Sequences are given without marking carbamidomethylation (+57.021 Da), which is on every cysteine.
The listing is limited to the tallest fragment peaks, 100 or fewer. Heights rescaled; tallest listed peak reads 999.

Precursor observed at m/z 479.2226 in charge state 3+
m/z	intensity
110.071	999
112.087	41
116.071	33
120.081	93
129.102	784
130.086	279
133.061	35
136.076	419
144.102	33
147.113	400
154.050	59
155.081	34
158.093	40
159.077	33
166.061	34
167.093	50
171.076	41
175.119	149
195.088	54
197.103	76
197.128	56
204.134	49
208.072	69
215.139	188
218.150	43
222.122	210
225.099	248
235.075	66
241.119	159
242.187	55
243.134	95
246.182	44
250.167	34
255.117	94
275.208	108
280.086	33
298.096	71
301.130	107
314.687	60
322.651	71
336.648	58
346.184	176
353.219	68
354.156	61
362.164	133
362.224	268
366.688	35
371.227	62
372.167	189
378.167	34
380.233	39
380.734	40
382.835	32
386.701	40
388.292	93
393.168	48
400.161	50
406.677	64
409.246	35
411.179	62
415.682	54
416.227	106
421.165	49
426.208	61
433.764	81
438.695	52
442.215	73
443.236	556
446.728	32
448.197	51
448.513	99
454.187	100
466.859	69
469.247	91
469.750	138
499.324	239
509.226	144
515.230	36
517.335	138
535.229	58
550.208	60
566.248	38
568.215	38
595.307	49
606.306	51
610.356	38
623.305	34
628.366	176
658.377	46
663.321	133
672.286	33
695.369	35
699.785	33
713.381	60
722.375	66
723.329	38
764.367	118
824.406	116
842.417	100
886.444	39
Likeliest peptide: SHFYHTGYPGGGR (99%)
Mods: none | Theoretical neutral mass: 1434.6429 Da | Precursor mass error: +2.1 ppm | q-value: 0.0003 | Precursor neutral mass: 1434.646 Da | Order not shown by the fragments: S1-H2
Peak labels: y1+ (175.119), y4+ (346.184), y5+ (443.236), y5++ (222.122), y7+ (663.321), y8+ (764.367), b2+ (225.099), b3+ (372.167), b4+ (535.229), b5+ (672.286), b5++ (336.648), b7++ (415.682), y1-NH3+ (158.093), y5-NH3+ (426.208), y9-H2O++ (442.215), b3-H2O+ (354.156), b6-H2O++ (378.167), b7-H2O++ (406.677), a2+ (197.103), internal-HFY (448.197), H immonium (110.071), R-NH3 immonium (112.087), F immonium (120.081), Y immonium (136.076)

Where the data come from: The peptides result from digestion with trypsin. Mass spectrometer: Orbitrap Exploris 480. Fragmentation method: HCD.